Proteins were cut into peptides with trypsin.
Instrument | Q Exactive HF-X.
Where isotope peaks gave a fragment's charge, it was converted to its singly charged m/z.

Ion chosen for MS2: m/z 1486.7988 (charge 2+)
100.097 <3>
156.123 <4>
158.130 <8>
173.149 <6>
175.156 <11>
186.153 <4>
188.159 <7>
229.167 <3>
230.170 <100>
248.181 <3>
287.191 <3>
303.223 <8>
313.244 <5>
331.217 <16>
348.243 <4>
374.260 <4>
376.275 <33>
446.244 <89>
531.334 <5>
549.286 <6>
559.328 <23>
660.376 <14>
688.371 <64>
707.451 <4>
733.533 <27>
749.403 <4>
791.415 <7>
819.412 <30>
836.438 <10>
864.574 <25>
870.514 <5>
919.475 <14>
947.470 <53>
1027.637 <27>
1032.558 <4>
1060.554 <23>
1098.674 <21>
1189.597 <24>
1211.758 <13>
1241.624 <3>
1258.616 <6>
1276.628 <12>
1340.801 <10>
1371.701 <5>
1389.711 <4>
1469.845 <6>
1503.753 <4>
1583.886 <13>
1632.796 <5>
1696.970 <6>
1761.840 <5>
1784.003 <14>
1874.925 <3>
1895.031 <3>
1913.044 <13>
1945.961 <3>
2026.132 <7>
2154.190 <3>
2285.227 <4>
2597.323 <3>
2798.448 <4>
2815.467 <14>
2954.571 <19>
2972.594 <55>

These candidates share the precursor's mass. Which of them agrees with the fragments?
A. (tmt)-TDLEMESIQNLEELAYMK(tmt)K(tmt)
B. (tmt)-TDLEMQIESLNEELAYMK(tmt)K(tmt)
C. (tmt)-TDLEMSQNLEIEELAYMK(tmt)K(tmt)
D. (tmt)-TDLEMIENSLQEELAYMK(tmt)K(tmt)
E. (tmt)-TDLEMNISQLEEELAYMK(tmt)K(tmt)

(tmt)-TDLEMQIESLNEELAYMK(tmt)K(tmt), labeled B. For the b and y ions, the match counts are 23 for A, 31 for B, 21 for C, 21 for D and 21 for E.

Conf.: secure, 99%
Peak assignments: 230.170 [whole tag] | 303.223 [a1] | 331.217 [b1] | 376.275 [y1] | 446.244 [b2] | 531.334 [a3] | 559.328 [b3] | 660.376 [a4] | 688.371 [b4] | 733.533 [y2] | 791.415 [a5] | 819.412 [b5] | 864.574 [y3] | 919.475 [a6] | 947.470 [b6] | 1027.637 [y4] | 1032.558 [a7] | 1060.554 [b7] | 1098.674 [y5] | 1189.597 [b8] | 1211.758 [y6] | 1258.616 [b9-18] | 1276.628 [b9] | 1340.801 [y7] | 1371.701 [b10-18] | 1389.711 [b10] | 1469.845 [y8] | 1503.753 [b11] | 1583.886 [y9] | 1632.796 [b12] | 1696.970 [y10] | 1761.840 [b13] | 1784.003 [y11] | 1874.925 [b14] | 1895.031 [y12-18] | 1913.044 [y12] | 1945.961 [b15] | 2026.132 [y13] | 2154.190 [y14] | 2285.227 [y15] | 2597.323 [b18] | 2972.594 [precursor]